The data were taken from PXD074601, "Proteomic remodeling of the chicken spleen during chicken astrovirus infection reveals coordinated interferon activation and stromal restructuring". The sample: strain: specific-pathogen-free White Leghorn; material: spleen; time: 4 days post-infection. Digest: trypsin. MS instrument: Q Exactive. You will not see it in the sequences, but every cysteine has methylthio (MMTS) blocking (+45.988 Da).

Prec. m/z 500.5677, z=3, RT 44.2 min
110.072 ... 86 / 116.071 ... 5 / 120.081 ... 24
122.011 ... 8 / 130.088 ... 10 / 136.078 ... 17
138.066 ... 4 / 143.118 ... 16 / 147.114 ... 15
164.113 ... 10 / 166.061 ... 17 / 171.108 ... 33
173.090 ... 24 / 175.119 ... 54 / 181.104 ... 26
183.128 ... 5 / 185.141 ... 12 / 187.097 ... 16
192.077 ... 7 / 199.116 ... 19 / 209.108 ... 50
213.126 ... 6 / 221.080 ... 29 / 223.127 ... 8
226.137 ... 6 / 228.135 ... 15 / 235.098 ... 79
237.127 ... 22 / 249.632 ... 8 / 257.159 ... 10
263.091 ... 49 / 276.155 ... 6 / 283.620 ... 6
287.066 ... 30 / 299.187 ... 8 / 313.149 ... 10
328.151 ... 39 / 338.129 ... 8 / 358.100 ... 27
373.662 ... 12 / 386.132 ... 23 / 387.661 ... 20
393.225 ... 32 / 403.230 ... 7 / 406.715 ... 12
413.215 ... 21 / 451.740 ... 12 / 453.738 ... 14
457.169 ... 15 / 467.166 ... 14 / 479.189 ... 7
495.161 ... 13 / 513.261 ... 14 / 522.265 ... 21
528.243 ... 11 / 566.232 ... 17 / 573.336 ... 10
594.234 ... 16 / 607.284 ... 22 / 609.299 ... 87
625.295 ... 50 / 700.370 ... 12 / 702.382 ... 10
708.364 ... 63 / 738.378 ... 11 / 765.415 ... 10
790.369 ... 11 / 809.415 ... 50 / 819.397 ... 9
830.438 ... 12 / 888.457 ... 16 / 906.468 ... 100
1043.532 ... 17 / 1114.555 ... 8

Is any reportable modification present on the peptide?
No, none.

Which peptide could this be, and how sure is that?
VCHAHPTVSEAFR
Est. probability: 99%

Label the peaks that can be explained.
immonium H	110.072
immonium F	120.081
y1	175.119
a2	221.080
int CHA	358.100
b3	386.132
b7-H2O 2+	387.661
y3	393.225
y8 2+	453.738
b4	457.169
int CHAH	495.161
y9-H2O 2+	513.261
y4	522.265
a5	566.232
b5	594.234
y5	609.299
y6	708.364
y7	809.415
y8-H2O	888.457
y8	906.468
y9	1043.532
y10	1114.555

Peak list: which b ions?
b3, b4 and b5.

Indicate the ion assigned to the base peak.
The signal at m/z 906.468 corresponds to y8, namely the last 8 residues (PTVSEAFR), charge 1+.

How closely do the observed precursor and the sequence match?
We calculate m/z 500.5676, so the error is +0.2 ppm.